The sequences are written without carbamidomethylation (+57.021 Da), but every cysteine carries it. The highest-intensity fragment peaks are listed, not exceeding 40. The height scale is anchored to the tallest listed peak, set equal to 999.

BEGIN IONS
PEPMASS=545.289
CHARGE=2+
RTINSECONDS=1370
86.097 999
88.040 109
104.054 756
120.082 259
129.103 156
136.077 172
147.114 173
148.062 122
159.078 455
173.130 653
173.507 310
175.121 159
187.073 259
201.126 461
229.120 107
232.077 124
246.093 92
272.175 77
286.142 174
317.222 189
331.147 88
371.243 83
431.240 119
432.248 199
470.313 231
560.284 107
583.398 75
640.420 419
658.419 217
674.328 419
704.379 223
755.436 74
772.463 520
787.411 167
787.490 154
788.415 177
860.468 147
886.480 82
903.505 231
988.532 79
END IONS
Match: DAMNLLDGIK
Estimated confidence: 0.99
Not ruled out: none close
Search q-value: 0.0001
From protein: 5'-3' exoribonuclease 1 (XRN1, P22147)
Species: Saccharomyces cerevisiae
Stretches of unproven order: D1-A2, G8-I9
Annotated peaks: 86.097 imm L/I | 88.040 a1 | 104.054 imm M | 129.103 y1-H2O | 147.114 y1 | 159.078 a2 | 187.073 b2 | 201.126 int(LD-CO) | 229.120 int(LD) | 246.093 int(MN) | 286.142 int(LDG) | 317.222 y3 | 432.248 y4 | 658.419 y6 | 755.436 y7-NH3 | 772.463 y7 | 886.480 y8-NH3 | 903.505 y8

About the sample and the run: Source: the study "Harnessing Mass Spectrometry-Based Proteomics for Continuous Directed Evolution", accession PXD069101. Sample origin: Saccharomyces cerevisiae. Sample details: method: nano C18 LC, Orbitrap Fusion DDA, label-free. For digestion, trypsin was used. The method of fragmentation was HCD.